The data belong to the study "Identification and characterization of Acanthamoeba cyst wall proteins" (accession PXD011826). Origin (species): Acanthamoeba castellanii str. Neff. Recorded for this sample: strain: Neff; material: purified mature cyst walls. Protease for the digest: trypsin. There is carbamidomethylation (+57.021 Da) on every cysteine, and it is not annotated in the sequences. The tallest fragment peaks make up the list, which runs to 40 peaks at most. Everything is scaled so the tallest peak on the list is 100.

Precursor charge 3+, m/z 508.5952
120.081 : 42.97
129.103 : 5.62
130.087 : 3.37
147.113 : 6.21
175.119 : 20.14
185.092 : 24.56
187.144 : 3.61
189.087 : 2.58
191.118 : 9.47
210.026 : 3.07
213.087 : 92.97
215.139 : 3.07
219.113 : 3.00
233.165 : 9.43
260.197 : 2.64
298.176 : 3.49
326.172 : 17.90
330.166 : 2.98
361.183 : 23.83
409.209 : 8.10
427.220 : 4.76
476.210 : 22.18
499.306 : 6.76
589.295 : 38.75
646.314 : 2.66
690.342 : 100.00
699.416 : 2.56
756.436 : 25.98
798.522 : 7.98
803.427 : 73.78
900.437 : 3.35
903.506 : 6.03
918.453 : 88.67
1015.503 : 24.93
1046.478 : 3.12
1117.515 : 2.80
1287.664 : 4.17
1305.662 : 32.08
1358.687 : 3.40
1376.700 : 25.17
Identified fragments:
y(1) 147.11
y(2) 260.20
y(11) 1305.66
y(12) 1376.70
b(2) 219.11
y(1)-H2O 129.10
y(1)-NH3 130.09
y(12)-H2O 1358.69
a(2) 191.12
immonium F 120.08
Putative IDs:
  FAGWRDELMGTIK	highly likely, 90%
Monoisotopic mass: 1522.7602 Da
Precursor mass error: +2.3 ppm
Backbone bonds with an ion: 4 of 12
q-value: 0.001
Protein: CsbD family protein (ACA1_062070, L8GWT9)
Location: 14-26
Protein's organism: Acanthamoeba castellanii
Order taken from the database: G3-T11